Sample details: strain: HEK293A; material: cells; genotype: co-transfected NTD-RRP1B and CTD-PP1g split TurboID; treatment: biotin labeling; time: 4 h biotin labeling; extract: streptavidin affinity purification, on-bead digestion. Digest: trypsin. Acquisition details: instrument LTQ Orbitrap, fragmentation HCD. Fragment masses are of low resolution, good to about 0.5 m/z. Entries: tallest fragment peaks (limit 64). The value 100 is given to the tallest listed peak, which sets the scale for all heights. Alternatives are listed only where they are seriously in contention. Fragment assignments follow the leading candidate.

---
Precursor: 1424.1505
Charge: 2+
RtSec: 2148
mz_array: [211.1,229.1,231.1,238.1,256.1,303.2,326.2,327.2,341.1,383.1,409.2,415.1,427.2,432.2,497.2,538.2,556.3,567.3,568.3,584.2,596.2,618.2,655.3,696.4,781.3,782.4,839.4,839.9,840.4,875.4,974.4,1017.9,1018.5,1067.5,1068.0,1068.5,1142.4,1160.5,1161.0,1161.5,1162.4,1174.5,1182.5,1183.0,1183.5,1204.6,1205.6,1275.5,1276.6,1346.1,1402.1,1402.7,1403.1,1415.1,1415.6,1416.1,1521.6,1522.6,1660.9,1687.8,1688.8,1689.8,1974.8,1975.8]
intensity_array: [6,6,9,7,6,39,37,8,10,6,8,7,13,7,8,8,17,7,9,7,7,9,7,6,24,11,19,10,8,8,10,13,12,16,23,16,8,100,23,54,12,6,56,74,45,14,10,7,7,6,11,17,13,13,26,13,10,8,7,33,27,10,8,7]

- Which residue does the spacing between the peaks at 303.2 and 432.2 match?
  The residue mass of glutamate (E) is 129.0, which matches the gap of 129.0.

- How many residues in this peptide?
  The peptide is 24 residues long.

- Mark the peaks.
  y3 +GAR = 303.2; y4 +E = 432.2; y5 +W = 618.2; y6 +Y = 781.3; y9 +YSE = 1160.5; y10 +D = 1275.5; y12 +VF = 1521.6; y13++ +R = 839.4; y16++ +PME = 1017.9; y17++ +V = 1067.5; y19++ +TE = 1183.0; b3 +GTP = 256.1; b15 = 1687.8; y2-NH3 = 229.1; y4-NH3 = 415.1; y13-NH3 = 1660.9; b3-H2O = 238.1; b6-H2O = 567.3; b6-NH3 = 568.3; b7-H2O = 696.4; a4 = 341.1; parent-H2O++ = 1415.1; y6 13C = 782.4; y10 13C = 1276.6; y12 13C = 1522.6; b15 13C = 1688.8

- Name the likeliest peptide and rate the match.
  GTPLDTEVPMERVFDYSEYWEGAR
Certainty: 99%

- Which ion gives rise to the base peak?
  m/z 1160.5 is assigned as y9, that is, the last 9 residues (YSEYWEGAR), charge 1+.

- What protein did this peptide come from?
  Pyruvate carboxylase, mitochondrial (PC, P11498), residues 819 to 842.

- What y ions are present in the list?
  y3, y4, y5, y6, y9, y10, y12, y13, y16, y17 and y19.